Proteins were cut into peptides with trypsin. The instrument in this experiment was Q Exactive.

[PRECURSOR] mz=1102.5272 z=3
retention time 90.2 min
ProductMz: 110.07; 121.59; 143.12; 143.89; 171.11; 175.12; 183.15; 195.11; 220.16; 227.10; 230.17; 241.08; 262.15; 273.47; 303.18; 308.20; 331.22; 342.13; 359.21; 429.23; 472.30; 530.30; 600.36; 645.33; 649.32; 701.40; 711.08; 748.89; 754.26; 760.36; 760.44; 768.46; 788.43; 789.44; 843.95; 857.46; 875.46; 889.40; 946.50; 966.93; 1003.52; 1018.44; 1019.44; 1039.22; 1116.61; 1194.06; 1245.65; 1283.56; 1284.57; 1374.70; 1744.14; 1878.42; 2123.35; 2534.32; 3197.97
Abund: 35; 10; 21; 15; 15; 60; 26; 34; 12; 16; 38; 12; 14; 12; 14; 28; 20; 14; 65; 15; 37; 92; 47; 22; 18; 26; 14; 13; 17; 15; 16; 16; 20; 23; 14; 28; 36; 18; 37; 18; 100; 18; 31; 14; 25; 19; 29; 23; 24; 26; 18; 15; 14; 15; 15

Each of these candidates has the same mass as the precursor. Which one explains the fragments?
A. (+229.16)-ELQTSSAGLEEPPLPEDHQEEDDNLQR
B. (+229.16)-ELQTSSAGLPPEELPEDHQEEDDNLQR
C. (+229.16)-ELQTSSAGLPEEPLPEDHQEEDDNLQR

Option: A; peptide: (+229.16)-ELQTSSAGLEEPPLPEDHQEEDDNLQR.

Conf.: 99%
Fragment matches:
110.07: Imm-H
143.12: internal-GL-CO
171.11: internal-GL
175.12: y1
195.11: internal-PP
227.10: internal-EP
230.17: whole tag
303.18: y2
308.20: internal-PPL
331.22: a1
342.13: internal-PED
359.21: b1
472.30: b2
530.30: y4
600.36: b3
645.33: y5
649.32: internal-PPLPED
701.40: b4
760.36: y6
760.44: a5
788.43: b5
857.46: b6-H2O
875.46: b6
889.40: y7
946.50: b7
1003.52: b8
1018.44: y8
1116.61: b9
1245.65: b10
1283.56: y10
1284.57: y10 iso1
1374.70: b11